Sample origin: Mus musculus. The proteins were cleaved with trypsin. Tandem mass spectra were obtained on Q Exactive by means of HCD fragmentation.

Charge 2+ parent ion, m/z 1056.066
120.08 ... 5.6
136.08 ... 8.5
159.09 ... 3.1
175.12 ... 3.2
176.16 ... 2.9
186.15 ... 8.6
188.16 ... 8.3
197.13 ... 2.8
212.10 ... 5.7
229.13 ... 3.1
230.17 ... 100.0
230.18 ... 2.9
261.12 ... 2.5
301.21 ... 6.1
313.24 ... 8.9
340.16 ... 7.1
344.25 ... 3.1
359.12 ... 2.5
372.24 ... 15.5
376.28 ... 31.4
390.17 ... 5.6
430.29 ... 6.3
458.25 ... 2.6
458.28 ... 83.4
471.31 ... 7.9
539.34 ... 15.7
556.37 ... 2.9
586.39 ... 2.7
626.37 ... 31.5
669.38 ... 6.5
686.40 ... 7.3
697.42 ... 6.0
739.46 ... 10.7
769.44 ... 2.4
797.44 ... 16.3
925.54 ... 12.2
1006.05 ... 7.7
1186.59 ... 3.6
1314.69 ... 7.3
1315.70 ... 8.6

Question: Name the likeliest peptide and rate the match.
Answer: (tmt)-K(succ)PNQPYEWISYK(tmt) (prob. 90%)

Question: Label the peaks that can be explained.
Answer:
imm(Y)	136.08
imm(W)	159.09
int(PN)	212.10
tag ion	230.17
int(PY)	261.12
int(PNQ)	340.16
y1	376.28
int(PYE)	390.17
a1	430.29
b1	458.28
y2	539.34
y3	626.37
b3	669.38
y4	739.46
a4	769.44
b4	797.44
y5	925.54
b7	1186.59
y8	1314.69
y8 M+1	1315.70

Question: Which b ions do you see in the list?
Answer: b1, b3, b4 and b7.

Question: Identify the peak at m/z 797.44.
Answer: m/z 797.44, ion b4, the first 4 residues (KPNQ), charge 1+.

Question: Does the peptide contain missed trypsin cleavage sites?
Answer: None present.